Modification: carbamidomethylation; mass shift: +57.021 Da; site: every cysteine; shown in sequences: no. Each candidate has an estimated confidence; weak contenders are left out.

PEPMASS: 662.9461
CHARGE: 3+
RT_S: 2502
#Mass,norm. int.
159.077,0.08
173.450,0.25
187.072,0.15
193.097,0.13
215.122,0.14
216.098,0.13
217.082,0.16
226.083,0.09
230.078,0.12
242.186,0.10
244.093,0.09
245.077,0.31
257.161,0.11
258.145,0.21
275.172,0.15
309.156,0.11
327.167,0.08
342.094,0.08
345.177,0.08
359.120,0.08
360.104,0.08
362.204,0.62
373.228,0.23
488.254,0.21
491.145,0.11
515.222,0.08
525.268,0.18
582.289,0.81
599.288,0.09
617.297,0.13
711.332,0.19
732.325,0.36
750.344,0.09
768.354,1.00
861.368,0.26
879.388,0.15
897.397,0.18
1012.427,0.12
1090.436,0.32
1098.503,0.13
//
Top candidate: KIMDEDENDEGEGYSQK (99%)
Modifications: none | Formula: C80H123N21O36S | Theoretical neutral mass: 1985.8160 Da | Error: +0.2 ppm | Bond coverage: 14 of 16 | Protein match: Translation initiation factor IF-2 (infB, Q8R5Z1) | Protein positions: 78-94 | Measured neutral mass: 1985.816 Da | Order taken from the database: K1-I2, Q16-K17
What each peak is: y7 768.354 | y5 582.289 | y3 362.204 | b6 732.325 | b9 1090.436 | int(DE) 245.077 | b7 861.368 | b3 373.228 | b4 488.254 | y2-NH3 258.145 | y6 711.332 | y8 897.397 | y4 525.268 | int(DE-CO) 217.082 | y2 275.172 | y8-H2O 879.388 | int(EG) 187.072 | int(SQ) 216.098 | b5 617.297 | y9 1012.427 | int(ND) 230.078 | y2-H2O 257.161 | int(MDED) 491.145 | b5^2 309.156 | b2 242.186 | int(EN) 244.093 | b5-H2O 599.288 | int(EN-H2O) 226.083 | y7-H2O 750.344 | int(DEN) 359.120 | int(DED) 360.104 | int(DED-H2O) 342.094 | y3-NH3 345.177 | int(EG-CO) 159.077

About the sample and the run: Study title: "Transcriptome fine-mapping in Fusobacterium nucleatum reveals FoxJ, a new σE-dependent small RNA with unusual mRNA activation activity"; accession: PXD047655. Source species: Fusobacterium nucleatum subsp. nucleatum ATCC 23726. Sample details: strain: ATCC 23726; material: cells; genome: NZ_CP028109.1. The digestion used trypsin. The mass spectrometer used was Orbitrap Fusion, with HCD as the fragmentation method.